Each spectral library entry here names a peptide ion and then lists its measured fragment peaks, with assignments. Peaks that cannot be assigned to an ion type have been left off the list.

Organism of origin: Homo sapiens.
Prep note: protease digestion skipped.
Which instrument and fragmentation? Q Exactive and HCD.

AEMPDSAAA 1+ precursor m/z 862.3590
(70.07 152) P immonium
(104.05 74) M immonium
(173.09 55) a2
(201.09 200) b2
(213.09 127) int. PD
(230.11 61) int. SAA
(282.11 61) int. PDS-H2O
(300.12 275) int. PDS
(332.13 104) b3
(344.13 90) int. MPD
(371.16 241) int. PDSA
(442.19 359) int. PDSAA
(513.23 113) y6-H2O
(531.24 999) y6
(613.23 33) b6-H2O
(631.24 55) b6
(662.28 216) y7
(684.27 125) b7-H2O
(702.27 195) b7
(773.31 130) b8
P(correct): 99%

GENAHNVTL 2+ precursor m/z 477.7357
(72.08 364) V immonium
(74.06 507) T immonium
(84.04 87) E-H2O immonium
(86.10 999) L/I immonium
(87.06 81) N immonium
(102.06 173) E immonium
(110.07 79) H immonium
(132.10 899) y1
(159.08 360) a2
(187.07 321) b2
(215.14 151) y2-H2O
(233.15 558) y2
(351.18 56) int. HNV
(403.68 56) b8-NH3^2
(412.19 126) b8^2
(437.19 84) int. NAHN
(509.21 71) b5
(623.25 240) b6
(694.33 162) a7
(705.30 108) b7-NH3
(722.32 474) b7
(768.40 78) y7
(805.36 128) b8-H2O
(806.35 119) b8-NH3
(823.37 165) b8
P(correct): 99%